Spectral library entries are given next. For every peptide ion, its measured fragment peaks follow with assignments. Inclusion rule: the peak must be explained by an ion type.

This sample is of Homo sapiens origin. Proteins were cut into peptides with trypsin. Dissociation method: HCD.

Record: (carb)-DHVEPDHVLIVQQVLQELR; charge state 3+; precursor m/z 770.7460
110.071 (int. 46.3) (imm(H))
175.119 (int. 20.1) (y1)
228.134 (int. 10.3) (internal VQ)
288.203 (int. 20.7) (y2)
296.099 (int. 64.6) (b2)
341.218 (int. 7.3) (internal IVQ)
395.167 (int. 32.0) (b3)
417.245 (int. 10.8) (y3)
437.177 (int. 15.8) (b7++)
486.712 (int. 21.5) (b8++)
524.210 (int. 24.6) (b4)
543.256 (int. 11.4) (b9++)
545.305 (int. 38.4) (y4)
658.389 (int. 62.9) (y5)
736.290 (int. 28.2) (b6)
757.458 (int. 47.4) (y6)
868.490 (int. 9.2) (y7-NH3)
873.348 (int. 23.0) (b7)
885.517 (int. 70.7) (y7)
996.553 (int. 17.2) (y8-NH3)
1013.574 (int. 100.0) (y8)
1085.497 (int. 11.4) (b9)
1112.641 (int. 75.7) (y9)
1225.725 (int. 58.1) (y10)
1338.804 (int. 23.6) (y11)
Confidence: firm

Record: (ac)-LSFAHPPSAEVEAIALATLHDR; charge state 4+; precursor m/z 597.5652
102.055 (int. 24.1) (imm(E))
110.072 (int. 29.6) (imm(H))
120.080 (int. 20.0) (imm(F))
128.107 (int. 92.6) (a1)
157.134 (int. 15.7) (internal AI-CO)
175.119 (int. 17.9) (y1)
185.129 (int. 18.0) (internal AI)
215.139 (int. 13.7) (a2)
225.124 (int. 14.2) (b2-H2O)
243.134 (int. 16.5) (b2)
356.692 (int. 13.0) (y6++)
413.230 (int. 17.2) (y7++)
427.207 (int. 23.3) (y3)
448.752 (int. 13.7) (y8++)
505.293 (int. 16.3) (y9++)
540.256 (int. 30.2) (b10++)
589.795 (int. 23.9) (b11++)
641.337 (int. 69.4) (y5)
646.348 (int. 12.3) (y12-NH3++)
646.849 (int. 16.3) (y12-NH3++ iso1)
654.318 (int. 49.5) (b12++)
689.839 (int. 18.0) (b13++)
690.339 (int. 22.6) (b13++ iso1)
712.375 (int. 100.0) (y6)
825.463 (int. 56.7) (y7)
895.470 (int. 16.7) (y17++)
896.494 (int. 79.3) (y8)
1079.512 (int. 47.1) (b10)
1178.587 (int. 15.3) (b11)
1378.672 (int. 13.1) (b13)
Confidence: firm

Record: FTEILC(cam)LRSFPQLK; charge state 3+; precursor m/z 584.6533
102.055 (int. 3.9) (imm(E))
120.081 (int. 100.0) (imm(F))
129.102 (int. 5.5) (y1-H2O)
130.086 (int. 5.2) (y1-NH3)
147.113 (int. 12.5) (y1)
215.138 (int. 10.4) (internal EI-CO)
221.129 (int. 38.0) (a2)
226.120 (int. 3.8) (internal PQ)
231.116 (int. 10.2) (b2-H2O)
243.134 (int. 6.7) (internal EI)
249.123 (int. 14.3) (b2)
260.197 (int. 13.0) (y2)
344.183 (int. 4.4) (internal TEI)
360.158 (int. 8.7) (b3-H2O)
485.310 (int. 11.1) (y4)
574.814 (int. 10.0) (y9++)
631.356 (int. 24.4) (y10++)
687.901 (int. 26.9) (y11++)
743.414 (int. 6.0) (y12-H2O++)
743.917 (int. 6.0) (y12-H2O++ iso1)
752.421 (int. 55.8) (y12++)
793.941 (int. 4.4) (y13-H2O++)
802.946 (int. 38.1) (y13++)
1148.625 (int. 10.5) (y9)
1261.711 (int. 7.2) (y10)
Confidence: firm